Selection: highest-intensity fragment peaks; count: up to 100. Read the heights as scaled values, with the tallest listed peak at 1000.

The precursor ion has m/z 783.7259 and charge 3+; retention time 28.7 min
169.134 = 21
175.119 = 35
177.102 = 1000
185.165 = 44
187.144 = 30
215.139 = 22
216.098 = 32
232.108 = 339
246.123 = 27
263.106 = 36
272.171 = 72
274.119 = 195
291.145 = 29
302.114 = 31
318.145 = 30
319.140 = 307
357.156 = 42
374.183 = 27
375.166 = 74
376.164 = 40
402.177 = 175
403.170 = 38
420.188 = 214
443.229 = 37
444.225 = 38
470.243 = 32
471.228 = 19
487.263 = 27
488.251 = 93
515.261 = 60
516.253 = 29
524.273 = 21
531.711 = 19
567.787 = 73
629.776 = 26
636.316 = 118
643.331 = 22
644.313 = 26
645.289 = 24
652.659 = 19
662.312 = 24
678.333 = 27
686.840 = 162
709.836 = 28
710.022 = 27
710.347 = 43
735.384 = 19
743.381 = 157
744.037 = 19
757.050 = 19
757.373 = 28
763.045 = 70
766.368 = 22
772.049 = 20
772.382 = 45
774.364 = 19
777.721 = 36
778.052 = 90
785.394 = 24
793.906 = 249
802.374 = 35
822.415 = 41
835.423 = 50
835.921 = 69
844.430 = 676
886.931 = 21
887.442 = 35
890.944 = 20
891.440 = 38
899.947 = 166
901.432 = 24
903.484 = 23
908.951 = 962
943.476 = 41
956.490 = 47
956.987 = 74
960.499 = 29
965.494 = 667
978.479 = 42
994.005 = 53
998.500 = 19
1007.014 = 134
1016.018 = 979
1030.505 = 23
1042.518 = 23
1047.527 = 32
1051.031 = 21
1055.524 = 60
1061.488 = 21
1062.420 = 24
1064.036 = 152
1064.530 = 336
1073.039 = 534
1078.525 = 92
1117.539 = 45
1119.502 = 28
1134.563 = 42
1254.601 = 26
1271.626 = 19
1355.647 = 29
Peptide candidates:
  (cam)-FNTLETTLTHSSGPASYGRPR, 75%
Measured neutral mass: 2348.156 Da
Peaks accounted for:
m/z 175.119: y1
m/z 177.102: a1
m/z 187.144: TL-CO internal
m/z 215.139: TL internal
m/z 216.098: NT internal
m/z 272.171: y2
m/z 291.145: a2
m/z 302.114: b2-NH3
m/z 319.140: b2
m/z 402.177: b3-H2O
m/z 420.188: b3
m/z 515.261: b4-H2O
m/z 524.273: y10++
m/z 567.787: y11++
m/z 636.316: y12++
m/z 645.289: b5-NH3
m/z 662.312: b5
m/z 678.333: y13-NH3++
m/z 686.840: y13++
m/z 735.384: y6
m/z 743.381: y14++
m/z 777.721: parent-H2O+++
m/z 778.052: parent-NH3+++
m/z 785.394: y15-NH3++
m/z 793.906: y15++
m/z 835.423: y16-H2O++
m/z 835.921: y16-NH3++
m/z 844.430: y16++
m/z 899.947: y17-H2O++
m/z 903.484: y8
m/z 908.951: y17++
m/z 943.476: y9-NH3
m/z 956.490: y18-H2O++
m/z 956.987: y18-NH3++
m/z 960.499: y9
m/z 965.494: y18++
m/z 1007.014: y19-H2O++
m/z 1016.018: y19++
m/z 1030.505: y10-NH3
m/z 1047.527: y10
m/z 1064.036: y20-H2O++
m/z 1064.530: y20-NH3++
m/z 1073.039: y20++
m/z 1117.539: y11-NH3
m/z 1134.563: y11
m/z 1254.601: y12-NH3
m/z 1271.626: y12
m/z 1355.647: y13-NH3

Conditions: Sample source (organism): Arabidopsis thaliana. The sample: strain: Columbia-0; material: germinating seeds; genotype: wild type; extract: total protein, chloroform/methanol precipitation, tryptic digest. Protein cleavage by trypsin. Setup: Q Exactive HF, HCD.